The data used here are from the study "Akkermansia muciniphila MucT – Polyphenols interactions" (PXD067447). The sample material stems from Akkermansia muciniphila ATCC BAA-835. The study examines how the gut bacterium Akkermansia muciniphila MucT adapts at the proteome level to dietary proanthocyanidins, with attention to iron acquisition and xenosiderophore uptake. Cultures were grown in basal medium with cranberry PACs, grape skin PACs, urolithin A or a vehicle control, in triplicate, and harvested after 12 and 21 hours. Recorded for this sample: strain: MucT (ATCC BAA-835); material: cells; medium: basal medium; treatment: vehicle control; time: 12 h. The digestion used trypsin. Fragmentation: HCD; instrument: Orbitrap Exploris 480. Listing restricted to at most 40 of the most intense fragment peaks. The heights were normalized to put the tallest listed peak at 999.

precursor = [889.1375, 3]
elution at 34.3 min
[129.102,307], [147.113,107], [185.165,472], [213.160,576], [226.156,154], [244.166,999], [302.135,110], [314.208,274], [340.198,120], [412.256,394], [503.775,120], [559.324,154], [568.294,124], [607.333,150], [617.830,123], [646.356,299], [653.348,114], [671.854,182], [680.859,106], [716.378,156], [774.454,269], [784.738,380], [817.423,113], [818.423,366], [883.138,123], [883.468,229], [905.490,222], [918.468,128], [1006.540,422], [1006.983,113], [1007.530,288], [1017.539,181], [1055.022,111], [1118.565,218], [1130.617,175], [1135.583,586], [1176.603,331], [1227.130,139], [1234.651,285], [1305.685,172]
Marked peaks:
ion	m/z
y1 +K	147.113
y2 +P	244.166
y4 +PA	412.256
y5 +F	559.324
y6 +S	646.356
y7 +K	774.454
y8 +M	905.490
y9 +T	1006.540
y9 2+	503.775
y10 +E	1135.583
y10 2+	568.294
y11 +V	1234.651
y11 2+	617.830
y12 +A	1305.685
y12 2+	653.348
y21 2+	1176.603
y21 3+	784.738
y22 2+ +T	1227.130
y22 3+	818.423
b2 +LV	213.160
b3 +T	314.208
b9	1017.539
b10 +I	1130.617
b12 2+ +TE	680.859
b13 2+ +A	716.378
y1-H2O	129.102
y2-H2O	226.156
y10-NH3	1118.565
b11-H2O 2+	607.333
b12-H2O 2+	671.854
a2	185.165
precursor-H2O 3+	883.138
precursor-NH3 3+	883.468
internal TEA	302.135
internal PNK	340.198
Peptide call: LVTPNKNYSITEAVETMKSFPAPK
Certainty: 0.99
Modified residues: none | Formula: C120H193N29O37S | Precursor mass error: +2.8 ppm | Share of listed intensity explained: 92% | Cleavages seen: 15 of 23 | Organism: Akkermansia muciniphila | Observed mass: 2664.391 Da | Order taken from the database: L1-V2, P4-S9, T11-E12, P21-A22